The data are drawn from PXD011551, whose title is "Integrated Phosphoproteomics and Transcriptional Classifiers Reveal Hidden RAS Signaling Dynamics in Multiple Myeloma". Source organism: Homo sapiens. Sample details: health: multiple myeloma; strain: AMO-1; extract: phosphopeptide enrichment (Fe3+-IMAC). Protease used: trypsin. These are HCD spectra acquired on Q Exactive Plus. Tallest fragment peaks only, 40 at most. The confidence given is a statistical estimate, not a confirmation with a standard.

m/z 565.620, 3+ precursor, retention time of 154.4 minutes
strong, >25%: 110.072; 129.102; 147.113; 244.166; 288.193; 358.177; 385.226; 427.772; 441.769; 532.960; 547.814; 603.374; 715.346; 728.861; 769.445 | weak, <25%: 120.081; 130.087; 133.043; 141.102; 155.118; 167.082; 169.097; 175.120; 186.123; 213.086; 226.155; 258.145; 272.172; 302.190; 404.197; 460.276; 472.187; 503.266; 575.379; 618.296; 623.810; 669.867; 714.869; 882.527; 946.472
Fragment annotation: 147.113: y(1) +K | 244.166: y(2) +P | 404.197: y(3) +C(cam) | 503.266: y(4) +V | 618.296: y(5) +D | 715.346: y(6) +P | 358.177: y(6)^2 | 603.374: b(5) | 302.190: b(5)^2 | 129.102: y(1)-H2O | 130.087: y(1)-NH3 | 226.155: y(2)-H2O | 769.445: b(7)-H3PO4 | 385.226: b(7)-H3PO4^2 | 882.527: b(8)-H3PO4 | 441.769: b(8)-H3PO4^2 | 547.814: b(10)-H3PO4^2 | 575.379: a(5) | 532.960: prec-H3PO4^3 | 213.086: internal PD | 472.187: internal PDVC(cam) | 110.072: imm H | 133.043: imm C(cam)
Proposed peptides: {"HIRPVPS(ph)LPDVC(cam)PK": "99%"}
Mods: phosphorylation on S7 and carbamidomethylation on C12 | Calculated mass: 1693.8375 Da | Matched intensity: 67% | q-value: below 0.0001 | Source protein: Vacuolar protein sorting-associated protein 54 (VPS54, Q9P1Q0) | Location: 29-42